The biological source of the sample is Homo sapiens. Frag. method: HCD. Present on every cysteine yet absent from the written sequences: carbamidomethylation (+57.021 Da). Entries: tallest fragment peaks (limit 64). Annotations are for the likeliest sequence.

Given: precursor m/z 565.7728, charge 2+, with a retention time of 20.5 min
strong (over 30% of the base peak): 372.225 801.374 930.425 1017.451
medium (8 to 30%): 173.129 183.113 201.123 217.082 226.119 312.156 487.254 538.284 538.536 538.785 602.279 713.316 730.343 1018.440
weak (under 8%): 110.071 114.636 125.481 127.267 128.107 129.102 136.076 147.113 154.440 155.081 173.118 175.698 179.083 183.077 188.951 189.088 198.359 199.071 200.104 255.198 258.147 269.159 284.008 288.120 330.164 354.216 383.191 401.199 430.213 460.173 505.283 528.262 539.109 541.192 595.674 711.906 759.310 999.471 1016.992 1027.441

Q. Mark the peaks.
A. {"y1 +K": 147.113, "y3 +PQ": 372.225, "y4 +D": 487.254, "y5 +D": 602.279, "y6 +Q": 730.343, "y7 +A": 801.374, "y8 +E": 930.425, "y9 +S": 1017.451, "b2 +LS": 201.123, "b3 +E": 330.164, "b4 +A": 401.199, "b7 +QDD": 759.310, "y1-H2O": 129.102, "y2-NH3": 258.147, "y3-H2O": 354.216, "y6-NH3": 713.316, "b2-H2O": 183.113, "b3-H2O": 312.156, "b4-H2O": 383.191, "a2": 173.129, "internal SE-CO": 189.088, "internal SE-H2O": 199.071, "internal AQ": 200.104, "internal SE": 217.082, "internal PQ": 226.119, "internal SEA": 288.120}

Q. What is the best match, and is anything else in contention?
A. LSEAQDDPQK
Certainty: 99%
Other candidates: none in contention

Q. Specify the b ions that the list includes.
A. b2, b3, b4 and b7.